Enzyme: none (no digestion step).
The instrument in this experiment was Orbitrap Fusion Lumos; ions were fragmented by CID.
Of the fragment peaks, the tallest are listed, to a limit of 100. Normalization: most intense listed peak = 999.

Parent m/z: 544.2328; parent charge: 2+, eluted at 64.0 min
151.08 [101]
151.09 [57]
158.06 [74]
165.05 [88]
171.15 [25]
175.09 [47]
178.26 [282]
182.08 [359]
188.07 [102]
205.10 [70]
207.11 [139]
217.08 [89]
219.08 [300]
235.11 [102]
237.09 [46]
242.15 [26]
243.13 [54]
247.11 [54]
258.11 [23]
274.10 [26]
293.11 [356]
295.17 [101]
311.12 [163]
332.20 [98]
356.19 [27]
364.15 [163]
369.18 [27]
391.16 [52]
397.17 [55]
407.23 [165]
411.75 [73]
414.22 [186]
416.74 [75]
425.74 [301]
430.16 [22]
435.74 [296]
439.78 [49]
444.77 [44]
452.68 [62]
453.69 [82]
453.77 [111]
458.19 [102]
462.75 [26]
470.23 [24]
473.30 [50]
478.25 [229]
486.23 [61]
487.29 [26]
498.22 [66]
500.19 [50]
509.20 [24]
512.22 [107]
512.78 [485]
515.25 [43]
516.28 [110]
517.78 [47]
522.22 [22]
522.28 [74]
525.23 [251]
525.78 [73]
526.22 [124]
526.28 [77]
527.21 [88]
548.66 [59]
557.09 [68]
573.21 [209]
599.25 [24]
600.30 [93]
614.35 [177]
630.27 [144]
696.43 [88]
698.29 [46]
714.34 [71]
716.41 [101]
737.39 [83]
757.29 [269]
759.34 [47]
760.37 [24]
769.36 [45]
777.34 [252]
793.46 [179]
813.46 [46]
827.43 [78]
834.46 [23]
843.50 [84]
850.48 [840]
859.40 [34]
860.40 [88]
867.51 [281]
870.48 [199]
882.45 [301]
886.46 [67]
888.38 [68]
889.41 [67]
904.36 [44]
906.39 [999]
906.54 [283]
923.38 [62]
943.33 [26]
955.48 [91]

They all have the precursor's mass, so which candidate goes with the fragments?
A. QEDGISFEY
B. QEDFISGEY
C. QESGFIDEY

It is A, QEDGISFEY.

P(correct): 99%
Peaks accounted for: {"b8": 906.39, "y1": 182.08, "y2-18": 293.11, "b7": 777.34, "b5-18": 525.23, "y2": 311.12, "SFE internal": 364.15, "b6": 630.27, "y3": 458.19, "y4-18": 527.21, "b7-18": 759.34, "b2": 258.11, "b4": 430.16}